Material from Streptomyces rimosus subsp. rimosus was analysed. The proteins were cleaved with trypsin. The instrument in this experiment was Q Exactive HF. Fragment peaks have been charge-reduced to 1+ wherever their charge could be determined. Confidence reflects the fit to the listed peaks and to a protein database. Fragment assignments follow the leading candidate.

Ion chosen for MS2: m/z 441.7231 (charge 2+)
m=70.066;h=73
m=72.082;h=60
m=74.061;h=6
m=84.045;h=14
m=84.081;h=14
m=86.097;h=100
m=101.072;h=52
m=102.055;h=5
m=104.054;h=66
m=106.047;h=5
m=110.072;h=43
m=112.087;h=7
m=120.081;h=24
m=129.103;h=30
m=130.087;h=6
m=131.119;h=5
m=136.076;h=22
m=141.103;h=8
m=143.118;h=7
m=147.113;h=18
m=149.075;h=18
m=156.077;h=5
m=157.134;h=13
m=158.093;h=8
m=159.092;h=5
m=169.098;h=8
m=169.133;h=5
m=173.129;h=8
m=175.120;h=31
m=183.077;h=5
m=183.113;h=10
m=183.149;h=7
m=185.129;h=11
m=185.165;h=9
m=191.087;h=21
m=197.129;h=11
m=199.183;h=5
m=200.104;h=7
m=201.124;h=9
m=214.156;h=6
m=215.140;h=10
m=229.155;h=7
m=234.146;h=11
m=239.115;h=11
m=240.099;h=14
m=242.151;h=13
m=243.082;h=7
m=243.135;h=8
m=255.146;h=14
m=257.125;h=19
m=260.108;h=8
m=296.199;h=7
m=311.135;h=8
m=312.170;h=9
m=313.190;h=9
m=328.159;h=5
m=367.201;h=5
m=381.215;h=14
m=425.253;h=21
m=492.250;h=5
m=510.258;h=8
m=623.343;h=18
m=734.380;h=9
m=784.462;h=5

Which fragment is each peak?
147.113 is y1, 234.146 is y2, 381.215 is y3, 510.258 is y4, 623.343 is y5, 260.108 is b2, 129.103 is y1-18, 130.087 is y1-17, 492.250 is y4-18, 734.380 is y6-17, 367.201 is y6-18^2, 243.082 is b2-17, 84.045 is immonium E-18, 84.081 is immonium K-17, 86.097 is immonium L/I, 101.072 is immonium Q, 102.055 is immonium E, 104.054 is immonium M, 120.081 is immonium F

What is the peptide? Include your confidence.
MQIEFSK [high]

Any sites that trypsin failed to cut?
No missed cleavages.

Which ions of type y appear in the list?
y1, y2, y3, y4 and y5.

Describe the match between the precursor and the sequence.
We calculate m/z 441.7231, so the error is 0.0 ppm.